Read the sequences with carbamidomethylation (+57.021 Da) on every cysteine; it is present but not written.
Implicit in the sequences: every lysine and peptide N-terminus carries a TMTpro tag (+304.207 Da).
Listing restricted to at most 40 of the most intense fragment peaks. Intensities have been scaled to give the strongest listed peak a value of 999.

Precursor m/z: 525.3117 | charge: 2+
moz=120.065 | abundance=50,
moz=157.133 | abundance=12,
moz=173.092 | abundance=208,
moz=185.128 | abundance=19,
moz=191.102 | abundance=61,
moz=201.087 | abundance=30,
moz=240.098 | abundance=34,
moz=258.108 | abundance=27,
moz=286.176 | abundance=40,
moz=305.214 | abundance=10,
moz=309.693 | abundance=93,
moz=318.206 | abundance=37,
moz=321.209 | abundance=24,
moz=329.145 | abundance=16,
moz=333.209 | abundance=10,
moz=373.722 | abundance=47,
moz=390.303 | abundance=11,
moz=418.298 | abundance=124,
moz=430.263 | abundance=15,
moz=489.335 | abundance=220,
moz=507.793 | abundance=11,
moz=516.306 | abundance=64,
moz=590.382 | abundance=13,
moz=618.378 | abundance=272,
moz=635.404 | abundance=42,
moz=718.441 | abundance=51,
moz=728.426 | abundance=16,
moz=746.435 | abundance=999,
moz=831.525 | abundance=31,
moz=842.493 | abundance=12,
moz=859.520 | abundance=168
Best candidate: LAEQIAT, almost certain
Chemical formula: C40[13C]7H81N9[15N]2O15
Monoisotopic mass: 1048.6089 Da
Precursor error: -0.1 ppm
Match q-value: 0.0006
From protein: Syntaxin-binding protein 1 (Stxbp1, O08599)
Protein positions: 172-178
Order taken from the database: none
Interpreted peaks:
m/z 120.065: y1
m/z 157.133: internal IA-28
m/z 173.092: y2-18
m/z 185.128: internal IA
m/z 191.102: y2
m/z 201.087: internal AE
m/z 240.098: internal EQ-18
m/z 258.108: internal EQ
m/z 286.176: y3-18
m/z 305.214: intact tag
m/z 329.145: internal AEQ
m/z 390.303: a1
m/z 418.298: b1
m/z 489.335: b2
m/z 516.306: parent-18(2+)
m/z 590.382: a3
m/z 618.378: b3
m/z 718.441: a4
m/z 728.426: b4-18
m/z 746.435: b4
m/z 831.525: a5
m/z 842.493: b5-17
m/z 859.520: b5

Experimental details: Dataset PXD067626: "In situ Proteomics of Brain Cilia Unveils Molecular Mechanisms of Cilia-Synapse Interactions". organism=Mus musculus. Experimental condition: extract: streptavidin-enriched biotinylated proteins; fraction: fraction 2. Proteins were digested with trypsin. Precursor fragmentation: HCD.